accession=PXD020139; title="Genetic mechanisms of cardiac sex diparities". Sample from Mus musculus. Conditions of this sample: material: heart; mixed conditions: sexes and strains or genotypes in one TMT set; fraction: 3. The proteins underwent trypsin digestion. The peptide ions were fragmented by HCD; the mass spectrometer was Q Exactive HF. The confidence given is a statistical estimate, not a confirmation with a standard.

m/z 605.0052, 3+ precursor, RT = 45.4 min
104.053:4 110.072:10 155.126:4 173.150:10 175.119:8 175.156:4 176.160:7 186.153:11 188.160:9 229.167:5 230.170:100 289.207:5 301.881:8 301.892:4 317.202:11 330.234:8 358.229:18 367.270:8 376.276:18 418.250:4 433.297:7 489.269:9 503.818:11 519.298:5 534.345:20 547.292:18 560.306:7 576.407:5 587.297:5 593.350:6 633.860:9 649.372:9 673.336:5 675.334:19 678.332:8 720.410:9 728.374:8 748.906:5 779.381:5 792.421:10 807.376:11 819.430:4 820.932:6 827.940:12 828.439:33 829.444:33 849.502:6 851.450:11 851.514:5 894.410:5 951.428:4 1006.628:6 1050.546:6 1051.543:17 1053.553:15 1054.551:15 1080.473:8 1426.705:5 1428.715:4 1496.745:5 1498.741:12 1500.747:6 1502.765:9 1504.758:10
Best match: (tmt)-STEMESGEK(tmt)K(tmt) (very strong)
Modified residues: a TMT 6/10/11-plex tag on the N-terminus, a TMT 6/10/11-plex tag on K9 and a TMT 6/10/11-plex tag on K10
Chemical formula: C68[13C]12H136N15[15N]3O26S
Share of listed intensity explained: 36%
Backbone bonds with an ion: 9 of 9
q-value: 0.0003
Taxon: Mus musculus
Stretches of unproven order: none
Peak annotations:
y(1) 376.28
y(2)^2 367.27
y(5) 1006.63
y(5)^2 503.82
y(7)^2 633.86
y(9)^2 748.91
b(1) 317.20
b(2) 418.25
b(3) 547.29
b(4) 678.33
b(5) 807.38
b(6) 894.41
b(7) 951.43
b(8) 1080.47
a(1) 289.21
a(3) 519.30
a(5) 779.38
imm. M 104.05
intact tag 230.17
Further peaks fit a co-eluting peptide: (tmt)-QMADTGK(tmt) [z=2] - y(2) 433.30, b(2) 489.27, y(3) 534.35, b(3) 560.31, y(4) 649.37, b(4) 675.33, y(5) 720.41, y(6) 851.45